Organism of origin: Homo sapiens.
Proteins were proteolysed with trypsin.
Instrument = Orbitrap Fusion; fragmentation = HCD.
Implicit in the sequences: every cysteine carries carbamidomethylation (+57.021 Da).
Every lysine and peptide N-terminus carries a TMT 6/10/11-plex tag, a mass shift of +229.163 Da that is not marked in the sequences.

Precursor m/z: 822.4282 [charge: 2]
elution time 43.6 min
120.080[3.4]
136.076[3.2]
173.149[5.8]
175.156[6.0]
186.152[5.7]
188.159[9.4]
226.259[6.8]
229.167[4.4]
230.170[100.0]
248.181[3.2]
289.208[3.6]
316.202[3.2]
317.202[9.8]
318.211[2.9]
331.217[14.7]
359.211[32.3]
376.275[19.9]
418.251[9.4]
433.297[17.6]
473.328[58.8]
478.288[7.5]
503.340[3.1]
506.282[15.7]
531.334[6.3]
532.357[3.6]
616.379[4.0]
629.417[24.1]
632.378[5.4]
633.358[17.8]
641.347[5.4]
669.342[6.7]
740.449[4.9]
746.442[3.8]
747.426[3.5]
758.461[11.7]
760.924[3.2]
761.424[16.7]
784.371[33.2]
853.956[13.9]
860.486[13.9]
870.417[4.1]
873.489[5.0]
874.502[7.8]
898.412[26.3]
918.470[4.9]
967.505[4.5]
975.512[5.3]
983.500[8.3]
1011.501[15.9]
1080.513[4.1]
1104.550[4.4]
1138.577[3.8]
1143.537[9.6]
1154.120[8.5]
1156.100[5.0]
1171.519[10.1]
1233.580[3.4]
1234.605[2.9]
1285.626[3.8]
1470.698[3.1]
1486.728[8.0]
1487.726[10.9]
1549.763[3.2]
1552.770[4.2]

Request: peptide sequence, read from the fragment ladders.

The precursor, m/z 822.4282 with charge state 2+, has neutral mass 1642.842 Da.

The y ladder begins at 19.018 (water plus a proton) and is read from the C-terminus:
y1 376.275: +357.257 = K(+229.16)
y2 473.328: +97.053 = P
y3 633.358: +160.030 = C(+57.02)
y4 746.442: +113.084 = L/I
y5 860.486: +114.044 = N
y6 975.512: +115.026 = D
y7 1138.577: +163.065 = Y
MH+ exceeds the last y ion by 505.27, corresponding to tentatively E + F, after taking off the terminal +229.16, order unknown

b series | from N-terminus | start H+ (1.007):
b1 359.211: +358.204 = E with the terminal +229.16
b2 506.282: +147.071 = F
b3 669.342: +163.060 = Y
b4 784.371: +115.029 = D
b5 898.412: +114.041 = N
b6 1011.501: +113.089 = L/I
b7 1171.519: +160.018 = C(+57.02)
From the final b ion to the whole peptide (MH+ minus water): 454.32 = tentatively K(+229.16) + P, order unknown

The peptide assignment is EFYDNLCPK, for which the calculated mass is 1642.843 Da. Note that the steps do not separate L from I.

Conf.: confident, 99%
Explained peaks: 120.080: immonium F, 136.076: immonium Y, 230.170: intact tag, 331.217: a1+, 359.211: b1+, 376.275: y1+, 473.328: y2+, 478.288: a2+, 506.282: b2+, 633.358: y3+, 641.347: a3+, 669.342: b3+, 746.442: y4+, 784.371: b4+, 860.486: y5+, 870.417: a5+, 898.412: b5+, 975.512: y6+, 983.500: a6+, 1011.501: b6+, 1138.577: y7+, 1143.537: a7+, 1171.519: b7+